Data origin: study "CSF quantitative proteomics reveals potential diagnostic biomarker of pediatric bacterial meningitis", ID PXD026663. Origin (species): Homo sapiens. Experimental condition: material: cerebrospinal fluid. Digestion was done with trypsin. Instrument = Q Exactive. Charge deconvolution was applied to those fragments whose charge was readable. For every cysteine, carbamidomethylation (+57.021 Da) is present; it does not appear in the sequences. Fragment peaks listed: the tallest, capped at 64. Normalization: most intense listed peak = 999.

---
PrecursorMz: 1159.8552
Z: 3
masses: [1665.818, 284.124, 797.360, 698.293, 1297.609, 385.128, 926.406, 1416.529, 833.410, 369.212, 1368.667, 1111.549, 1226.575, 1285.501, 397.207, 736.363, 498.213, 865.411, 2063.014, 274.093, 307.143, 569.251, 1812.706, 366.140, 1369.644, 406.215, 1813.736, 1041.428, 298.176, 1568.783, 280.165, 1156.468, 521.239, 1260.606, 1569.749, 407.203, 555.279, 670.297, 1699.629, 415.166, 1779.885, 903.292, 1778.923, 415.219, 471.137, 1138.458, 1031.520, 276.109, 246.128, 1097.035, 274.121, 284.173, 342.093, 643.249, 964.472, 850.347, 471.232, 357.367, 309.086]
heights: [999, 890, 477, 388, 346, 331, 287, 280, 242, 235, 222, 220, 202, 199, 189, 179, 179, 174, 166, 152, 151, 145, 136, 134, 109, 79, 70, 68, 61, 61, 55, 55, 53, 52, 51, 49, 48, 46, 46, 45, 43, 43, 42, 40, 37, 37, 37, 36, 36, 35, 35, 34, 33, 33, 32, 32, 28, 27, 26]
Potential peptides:
1) SHCIAEVEN(+0.98)DEMPADLPSLAADFVESKDVCK (0.99)
Calculated monoisotopic mass: 3476.5422 Da; Protein: Albumin (ALB, P02768); Residues: 311-341; Measured neutral mass: 3476.544 Da; Order not shown by the fragments: S1-C3, P13-D15, S18-L19, S26-K27, C30-K31
Matched peaks: internal CI-CO (246.128); internal CI (274.121); internal LPS-H2O (280.165); internal PAD (284.124); internal LPS (298.176); y(2) (307.143); internal PSLA (369.212); b(3) (385.128); internal PADL (397.207); y(3) (406.215); internal MPAD (415.166); b(4) (498.213); y(4) (521.239); internal PSLAAD (555.279); b(5) (569.251); b(11) 2+ (643.249); a(6) (670.297); b(6) (698.293); y(6) (736.363); b(7) (797.360); y(15) 2+ (833.410); b(15) 2+ (850.347); y(7) (865.411); b(8) (926.406); y(8) (964.472); y(19) 2+ (1031.520); b(9) (1041.428); y(20) 2+ (1097.035); y(9) (1111.549); b(10)-H2O (1138.458); b(10) (1156.468); y(10) (1226.575); b(11) (1285.501); y(11) (1297.609); y(12) (1368.667); b(12) (1416.529); y(14) (1568.783); y(15) (1665.818); b(15) (1699.629); y(16) (1778.923)